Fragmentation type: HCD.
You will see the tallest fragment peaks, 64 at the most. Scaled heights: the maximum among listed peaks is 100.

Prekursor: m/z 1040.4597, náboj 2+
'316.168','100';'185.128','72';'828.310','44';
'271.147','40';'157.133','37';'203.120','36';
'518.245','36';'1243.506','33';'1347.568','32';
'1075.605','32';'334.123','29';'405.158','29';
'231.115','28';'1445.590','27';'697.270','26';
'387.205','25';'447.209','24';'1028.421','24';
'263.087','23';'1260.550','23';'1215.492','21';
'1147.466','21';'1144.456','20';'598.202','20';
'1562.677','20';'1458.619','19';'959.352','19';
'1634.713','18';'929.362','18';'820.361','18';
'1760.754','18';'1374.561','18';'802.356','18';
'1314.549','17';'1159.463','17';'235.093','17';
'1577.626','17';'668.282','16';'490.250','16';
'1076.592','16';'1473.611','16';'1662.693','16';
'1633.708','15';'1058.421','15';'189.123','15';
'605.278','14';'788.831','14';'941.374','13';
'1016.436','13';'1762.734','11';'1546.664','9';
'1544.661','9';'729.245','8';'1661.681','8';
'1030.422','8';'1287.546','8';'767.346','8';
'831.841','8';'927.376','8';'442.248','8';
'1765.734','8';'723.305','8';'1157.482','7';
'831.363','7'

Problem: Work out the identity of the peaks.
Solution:
  157.133 a2
  185.128 b2
  189.123 y2
  203.120 int. VM-CO
  231.115 int. VM
  235.093 int. MM-CO
  263.087 int. MM
  316.168 b3
  334.123 int. MMA
  405.158 int. LMC(+57.02)
  447.209 b4
  490.250 a5
  518.245 b5
  605.278 b6
  802.356 b8-H2O
  820.361 b8
  1016.436 y9
  1147.466 y10
  1260.550 y11
  1347.568 y12
  1458.619 y13-NH3
  1544.661 y14-H2O
  1546.664 b14
  1562.677 y14
  1633.708 y15
  1634.713 y15 iso1
  1661.681 b15
  1662.693 b15 iso1
  1760.754 b16

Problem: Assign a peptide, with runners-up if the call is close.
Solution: AIMMASQSLMC(+57.02)GHQDVMVA
Chance of being right: 0.99